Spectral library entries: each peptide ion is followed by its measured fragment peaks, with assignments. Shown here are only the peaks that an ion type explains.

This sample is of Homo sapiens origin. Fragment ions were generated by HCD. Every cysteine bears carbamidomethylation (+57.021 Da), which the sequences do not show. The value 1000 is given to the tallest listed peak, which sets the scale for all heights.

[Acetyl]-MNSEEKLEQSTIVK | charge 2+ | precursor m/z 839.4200
129.103=1000 y1-H2O
130.087=489 y1-NH3
146.064=203 a1
147.113=744 y1
174.059=404 b1
228.171=62 y2-H2O
246.182=556 y2
288.103=391 b2
313.115=116 internal NSE-H2O
331.126=58 internal NSE
346.127=136 internal SEE
347.139=135 a3
357.123=451 b3-H2O
359.268=159 y3
375.135=226 b3
460.168=72 internal NSEE
460.313=157 y4
486.166=371 b4-H2O
502.226=140 b8²⁺
504.178=162 b4
547.347=209 y5
600.771=117 b10-H2O²⁺
633.224=149 b5
675.407=273 y6
695.880=75 y12²⁺
752.891=150 y13²⁺
761.318=57 b6
804.448=416 y7
830.420=185 prec-H2O²⁺
846.403=56 a7
856.392=190 b7-H2O
874.399=388 b7
899.524=56 y8-H2O
917.537=531 y8
1003.446=324 b8
1045.640=294 y9
1131.512=113 b9
1174.666=204 y10
1301.583=139 b11-H2O
1414.659=65 b12-H2O
Confidence in the match: 0.99

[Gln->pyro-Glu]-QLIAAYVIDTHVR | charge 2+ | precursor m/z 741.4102
110.071=11 imm(H)
136.076=100 imm(Y)
175.119=121 y1
207.112=18 b2-H2O
235.107=22 internal AY
235.144=33 internal YV-CO
256.165=22 internal IAA
263.138=20 internal YV
274.186=28 y2
306.145=40 internal AAY
310.211=128 a3
338.207=777 b3
381.250=38 a4
409.243=1000 b4
411.244=93 y3
420.240=77 y7²⁺
452.284=25 a5
480.281=791 b5
501.770=71 y8²⁺
512.294=365 y4
537.290=103 y9²⁺
572.807=131 y10²⁺
627.320=359 y5
643.345=215 b6
839.471=881 y7
1002.534=863 y8
1073.570=387 y9
1144.612=225 y10
Confidence in the match: 0.99

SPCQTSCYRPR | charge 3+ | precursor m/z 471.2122
101.071=75 imm(Q)
112.087=85 imm(R-NH3)
133.043=220 imm(C(cam))
136.076=78 imm(Y)
157.097=334 a2
157.109=29 y1-H2O
158.093=35 y1-NH3
167.082=18 b2-H2O
175.119=241 y1
185.092=113 b2
230.096=100 internal PC-CO
255.145=33 y2-NH3
258.091=71 internal PC
272.172=128 y2
289.097=68 internal CQ
345.123=28 b3
386.149=27 internal PCQ
390.144=19 internal CQT
409.851=27 y9³⁺
411.247=29 y3-NH3
419.703=110 y6²⁺
442.202=280 y10³⁺
525.251=93 y8-H2O²⁺
525.745=212 y8-NH3²⁺
534.257=418 y8²⁺
574.310=56 y4-NH3
605.267=47 y9-H2O²⁺
605.762=98 y9-NH3²⁺
614.272=1000 y9²⁺
662.798=79 y10²⁺
734.340=39 y5-NH3
821.373=50 y6-NH3
838.399=23 y6
922.422=79 y7-NH3
939.445=30 y7
Confidence in the match: 0.99

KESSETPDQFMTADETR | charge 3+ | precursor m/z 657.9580
120.081=418 imm(F)
175.119=96 y1
185.093=21 internal PD-CO
189.087=18 internal ES-CO
199.071=36 internal ES-H2O
199.108=24 internal TP
213.087=167 internal PD
217.081=36 internal ES
276.165=164 y2
318.130=21 internal SET
341.146=234 internal PDQ
403.180=29 y7-H2O²⁺
405.209=158 y3
428.688=25 b8-H2O²⁺
476.711=23 y8-H2O²⁺
501.721=35 b9²⁺
520.236=252 y4
561.252=108 b5
566.254=34 b10-H2O²⁺
575.252=147 b10²⁺
591.271=388 y5
644.291=145 b6-H2O
646.785=27 y11-H2O²⁺
647.271=24 y11-NH3²⁺
647.774=25 y11-NH3²⁺ iso1
662.296=403 b6
692.318=1000 y6
805.348=105 y7-H2O
823.357=618 y7
874.378=152 b8
970.427=270 y8
985.407=35 b9-NH3
1002.435=349 b9
1081.448=30 y9-NH3
1149.504=202 b10
Confidence in the match: 0.99

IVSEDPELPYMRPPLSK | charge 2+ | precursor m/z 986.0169
129.102=36 y1-H2O
136.076=229 imm(Y)
183.150=21 internal LP-CO
185.092=81 internal DP-CO
185.165=246 a2
187.107=13 internal VS
199.108=26 internal PE-CO
201.123=14 internal LS
211.144=19 internal LP
213.087=424 internal DP
213.159=184 b2
217.083=56 internal SE
227.103=182 internal PE
233.128=80 internal PY-CO
234.145=22 y2
261.123=69 internal PY
300.192=64 b3
332.109=264 internal SED
340.185=160 internal PEL
342.129=30 internal EDP
431.177=22 internal VSED
455.215=23 internal DPEL
526.247=29 b5-H2O
541.333=152 y5
544.262=129 b5
544.798=37 y9²⁺
601.342=37 y10²⁺
697.434=84 y6
714.388=186 y12²⁺
714.888=202 y12²⁺ iso1
770.354=91 b7
771.910=25 y13²⁺
879.935=35 y15²⁺
883.436=79 b8
991.544=35 y8
1088.594=1000 y9
1201.677=122 y10
1330.714=25 y11
1427.770=405 y12
1542.794=34 y13
1543.798=39 y13 iso1
1758.854=30 y15
Confidence in the match: 0.99